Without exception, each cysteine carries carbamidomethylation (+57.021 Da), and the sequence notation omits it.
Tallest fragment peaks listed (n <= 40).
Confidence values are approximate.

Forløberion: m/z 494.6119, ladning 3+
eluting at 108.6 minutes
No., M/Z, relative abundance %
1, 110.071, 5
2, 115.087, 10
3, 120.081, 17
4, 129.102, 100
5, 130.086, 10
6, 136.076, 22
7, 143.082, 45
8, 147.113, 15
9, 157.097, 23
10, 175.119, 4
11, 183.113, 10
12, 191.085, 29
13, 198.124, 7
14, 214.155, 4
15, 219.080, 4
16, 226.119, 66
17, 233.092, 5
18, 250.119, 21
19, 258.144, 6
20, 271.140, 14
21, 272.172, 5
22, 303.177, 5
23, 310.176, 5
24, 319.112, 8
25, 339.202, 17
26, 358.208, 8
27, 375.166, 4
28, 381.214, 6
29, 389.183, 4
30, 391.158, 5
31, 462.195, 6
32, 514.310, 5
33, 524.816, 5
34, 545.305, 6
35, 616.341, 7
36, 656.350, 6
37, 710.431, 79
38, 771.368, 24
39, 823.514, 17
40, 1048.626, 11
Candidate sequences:
#1 GVNYPQIPVNKPR	high
PTMs: none
Formula: C67H108N20O18
Calculated mass: 1480.8150 Da
Precursor mass error: -0.8 ppm
Bonds covered: 8 of 12
Neutral mass: 1480.814 Da
Cleavage: one end was not made by the enzyme
Marked peaks:
a2: 129.102
immonium Y: 136.076
b2: 157.097
y1: 175.119
internal PQ-CO: 198.124
internal PQ: 226.119
b3: 271.140
y2: 272.172
internal PQI: 339.202
internal NYP: 375.166
internal YPQ: 389.183
y4: 514.310
y9^2: 524.816
y6: 710.431
y7: 823.514
y9: 1048.626

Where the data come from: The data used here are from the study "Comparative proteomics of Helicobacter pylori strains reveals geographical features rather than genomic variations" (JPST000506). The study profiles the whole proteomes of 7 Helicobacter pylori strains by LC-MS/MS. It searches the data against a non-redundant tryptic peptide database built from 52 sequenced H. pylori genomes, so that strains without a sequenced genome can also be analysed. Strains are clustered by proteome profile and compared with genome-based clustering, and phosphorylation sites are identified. Experimental condition: organism: Helicobacter pylori. Peptides were produced with trypsin as the protease.